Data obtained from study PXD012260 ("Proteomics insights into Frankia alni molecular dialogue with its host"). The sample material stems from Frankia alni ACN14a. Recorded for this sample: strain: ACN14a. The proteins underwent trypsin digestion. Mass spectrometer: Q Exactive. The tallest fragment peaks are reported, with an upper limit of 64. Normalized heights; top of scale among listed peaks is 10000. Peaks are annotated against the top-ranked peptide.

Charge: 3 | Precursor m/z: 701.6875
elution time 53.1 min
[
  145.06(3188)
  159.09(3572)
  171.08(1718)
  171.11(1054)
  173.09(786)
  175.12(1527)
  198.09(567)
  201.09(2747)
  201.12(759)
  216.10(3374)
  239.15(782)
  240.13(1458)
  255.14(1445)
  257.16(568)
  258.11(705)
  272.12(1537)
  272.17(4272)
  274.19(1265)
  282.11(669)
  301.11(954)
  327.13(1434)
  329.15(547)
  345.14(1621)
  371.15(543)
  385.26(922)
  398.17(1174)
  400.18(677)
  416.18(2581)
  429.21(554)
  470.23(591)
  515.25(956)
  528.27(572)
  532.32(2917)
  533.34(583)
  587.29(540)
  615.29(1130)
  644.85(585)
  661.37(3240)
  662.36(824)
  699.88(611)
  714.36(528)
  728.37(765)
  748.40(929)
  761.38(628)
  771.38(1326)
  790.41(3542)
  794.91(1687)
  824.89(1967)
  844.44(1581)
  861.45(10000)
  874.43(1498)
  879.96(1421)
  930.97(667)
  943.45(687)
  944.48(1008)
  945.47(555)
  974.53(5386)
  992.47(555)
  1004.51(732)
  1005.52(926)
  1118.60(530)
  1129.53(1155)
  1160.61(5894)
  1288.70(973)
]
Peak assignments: 175.12 y1 +R, 272.17 y2 +P, 385.26 y3 +I, 532.32 y4 +F, 661.37 y5 +E, 790.41 y6 +E, 861.45 y7 +A, 974.53 y8 +I, 1160.61 y9 +W, 1288.70 y10 +K, 644.85 y10^2, 794.91 y13^2 +GDQ, 844.44 y14^2 +V, 879.96 y15^2 +A, 944.48 y16^2 +E, 145.06 b2 +SG, 216.10 b3 +A, 345.14 b4 +E, 416.18 b5 +A, 515.25 b6 +V, 943.45 b10, 1129.53 b11 +W, 255.14 y2-17, 699.88 y11-18^2, 198.09 b3-18, 327.13 b4-18, 398.17 b5-18, 171.11 internal AV, 173.09 internal AE-28, 201.09 internal AE, 257.16 internal QK, 258.11 internal GAE, 272.12 internal AEA, 301.11 internal GDQ, 329.15 internal GAEA, 400.18 internal VGDQ, 429.21 internal GDQK, 159.09 immonium W
Sequence: SGAEAVGDQKWIAEEFIPR (near certain)
Formula: C94H143N25O30
Monoisotopic mass: 2102.0433 Da
Precursor mass error: -1.2 ppm
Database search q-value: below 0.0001
Protein match: Malate dehydrogenase (mdh, Q0RE66)
Protein positions: 205-223
Residues the ladder does not order: S1-G2, G7-Q9